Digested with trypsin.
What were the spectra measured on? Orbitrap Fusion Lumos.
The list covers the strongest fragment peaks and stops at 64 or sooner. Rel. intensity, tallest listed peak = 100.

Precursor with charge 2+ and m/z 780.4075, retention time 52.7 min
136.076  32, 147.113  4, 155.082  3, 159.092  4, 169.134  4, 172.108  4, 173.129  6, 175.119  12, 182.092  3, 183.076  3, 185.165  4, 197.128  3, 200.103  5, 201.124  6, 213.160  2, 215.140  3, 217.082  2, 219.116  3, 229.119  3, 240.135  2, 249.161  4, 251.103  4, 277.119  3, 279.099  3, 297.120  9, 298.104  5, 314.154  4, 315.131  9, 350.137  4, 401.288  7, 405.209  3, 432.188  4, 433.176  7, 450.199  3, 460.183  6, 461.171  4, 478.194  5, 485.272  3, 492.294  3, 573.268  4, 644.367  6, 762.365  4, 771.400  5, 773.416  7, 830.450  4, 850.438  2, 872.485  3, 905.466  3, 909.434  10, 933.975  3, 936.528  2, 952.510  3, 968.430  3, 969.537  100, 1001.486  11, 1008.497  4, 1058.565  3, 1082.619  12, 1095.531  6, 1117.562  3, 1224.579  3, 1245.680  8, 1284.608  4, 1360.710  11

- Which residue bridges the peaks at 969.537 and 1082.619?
  The difference is 113.082, which corresponds to leucine or isoleucine (L/I), residue mass 113.084.

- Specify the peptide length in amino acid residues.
  13 residues in total.

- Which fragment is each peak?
  175.119 (y1), 401.288 (y3), 773.416 (y6), 872.485 (y7), 969.537 (y8), 485.272 (y8++), 1082.619 (y9), 1245.680 (y10), 1360.710 (y11), 200.103 (b2), 315.131 (b3), 478.194 (b4), 952.510 (y8-NH3), 182.092 (b2-H2O), 183.076 (b2-NH3), 297.120 (b3-H2O), 298.104 (b3-NH3), 460.183 (b4-H2O), 461.171 (b4-NH3), 573.268 (b5-H2O), 172.108 (a2), 450.199 (a4), 771.400 (parent-H2O++), 169.134 (int. PV-CO), 197.128 (int. PV), 201.124 (int. VE-CO), 229.119 (int. VE), 251.103 (int. DY-CO), 279.099 (int. DY), 350.137 (int. ADY), 136.076 (imm. Y)

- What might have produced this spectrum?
  QADYLPVEQDLLR
Estimated confidence: secure

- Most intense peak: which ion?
  m/z 969.537 is y8: the last 8 residues (PVEQDLLR), charge 1+.

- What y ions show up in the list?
  y1, y3, y6, y7, y8, y9, y10 and y11.

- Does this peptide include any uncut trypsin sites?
  The peptide contains none.

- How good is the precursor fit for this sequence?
  The mass error is +0.8 ppm, as the calculated m/z is 780.4068.